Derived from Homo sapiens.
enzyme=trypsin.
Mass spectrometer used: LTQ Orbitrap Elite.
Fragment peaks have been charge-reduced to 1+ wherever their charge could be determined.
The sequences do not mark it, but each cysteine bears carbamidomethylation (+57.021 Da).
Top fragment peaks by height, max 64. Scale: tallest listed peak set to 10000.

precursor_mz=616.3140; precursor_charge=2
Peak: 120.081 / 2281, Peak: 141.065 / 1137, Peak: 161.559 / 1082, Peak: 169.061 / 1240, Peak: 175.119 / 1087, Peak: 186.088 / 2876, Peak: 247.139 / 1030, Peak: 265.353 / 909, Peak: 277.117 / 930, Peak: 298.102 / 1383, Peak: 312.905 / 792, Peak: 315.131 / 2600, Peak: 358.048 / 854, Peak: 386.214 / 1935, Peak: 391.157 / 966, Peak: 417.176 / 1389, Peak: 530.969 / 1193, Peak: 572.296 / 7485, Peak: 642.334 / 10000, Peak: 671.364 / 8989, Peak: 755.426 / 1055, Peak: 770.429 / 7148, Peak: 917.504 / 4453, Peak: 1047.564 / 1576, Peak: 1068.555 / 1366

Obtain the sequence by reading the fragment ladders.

The 2+ precursor at m/z 616.3140 corresponds to a neutral mass of 1230.613 Da.

y fragments, read from the C-terminus, starting with one water and one proton (19.018):
y1 175.119: +156.101 = R
y3 386.214: +211.095 = possibly N + P
y4 572.296: +186.082 = W
y5 671.364: +99.068 = V
y6 770.429: +99.065 = V
y7 917.504: +147.075 = F
Last y ion to whole peptide (MH+): 314.12 = a gap, not read here

Reading the b ions from the N-terminus, with a proton (1.007) as the start:
b2 186.088: +185.081 = possibly A + N, or G + Q
b3 315.131: +129.043 = E

Reading, N- to C-terminus: <gap 185.081>EFVVW<gap 211.095>R (unresolved stretches are given as masses).

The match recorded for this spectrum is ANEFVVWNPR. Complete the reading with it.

- AN: calculated 185.080, observed 185.081
- NP: calculated 211.096, observed 211.095
The whole peptide comes to 1230.615 Da, against 1230.613 measured.

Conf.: confident, 99%
Explained peaks: y5 (671.364), y4 (572.296), y6 (770.429), y7 (917.504), b2 (186.088), b3 (315.131), Imm-F (120.081), y3 (386.214), b3-NH3 (298.102), b2-NH3 (169.061), y1 (175.119), int. EF (277.117)